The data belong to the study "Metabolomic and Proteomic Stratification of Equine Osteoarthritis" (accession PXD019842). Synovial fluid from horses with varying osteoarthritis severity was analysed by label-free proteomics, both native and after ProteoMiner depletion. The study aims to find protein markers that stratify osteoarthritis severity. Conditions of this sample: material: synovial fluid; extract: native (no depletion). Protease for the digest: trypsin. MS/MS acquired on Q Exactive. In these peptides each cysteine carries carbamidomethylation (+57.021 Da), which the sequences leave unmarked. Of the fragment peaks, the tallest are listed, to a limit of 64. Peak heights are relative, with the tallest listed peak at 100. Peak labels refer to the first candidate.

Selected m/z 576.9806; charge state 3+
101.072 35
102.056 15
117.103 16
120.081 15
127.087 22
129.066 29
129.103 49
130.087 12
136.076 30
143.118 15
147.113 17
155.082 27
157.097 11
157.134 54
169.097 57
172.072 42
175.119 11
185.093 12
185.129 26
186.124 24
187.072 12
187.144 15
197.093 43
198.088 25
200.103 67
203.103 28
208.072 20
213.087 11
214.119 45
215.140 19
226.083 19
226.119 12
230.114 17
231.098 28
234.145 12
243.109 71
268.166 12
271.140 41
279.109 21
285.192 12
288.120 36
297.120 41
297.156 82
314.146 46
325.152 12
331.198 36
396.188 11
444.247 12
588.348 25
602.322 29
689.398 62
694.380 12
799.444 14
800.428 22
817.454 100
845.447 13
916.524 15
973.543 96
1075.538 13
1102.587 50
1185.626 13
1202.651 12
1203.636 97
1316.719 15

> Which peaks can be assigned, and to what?
147.113: y1, 234.145: y2, 331.198: y3, 588.348: y5, 689.398: y6, 817.454: y7, 916.524: y8, 973.543: y9, 1102.587: y10, 1203.636: y11, 602.322: y11(2+), 1316.719: y12, 694.380: y13(2+), 214.119: b2, 271.140: b3, 129.103: y1-H2O, 130.087: y1-NH3, 157.097: y3-H2O(2+), 799.444: y7-H2O, 800.428: y7-NH3, 1185.626: y11-H2O, 197.093: b2-NH3, 325.152: b4-NH3, 396.188: b5-NH3, 186.124: a2, 129.066: int. GA, 157.134: int. AI-CO, 172.072: int. NG, 185.093: int. PS, 185.129: int. AI, 187.072: int. Q(deam)G, 187.144: int. IT-CO, 200.103: int. GAA, 203.103: int. TT, 213.087: int. TQ(deam)-H2O, 215.140: int. IT, 230.114: int. QT, 231.098: int. TQ(deam), 243.109: int. NGA, 288.120: int. TQ(deam)G, 314.146: int. NGAA, 101.072: imm(Q)

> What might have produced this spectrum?
VNGAAITQ(deam)GVQTTRPSK (0.99)

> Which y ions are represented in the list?
y1, y2, y3, y5, y6, y7, y8, y9, y10, y11, y12 and y13.

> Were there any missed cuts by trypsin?
Count: 0.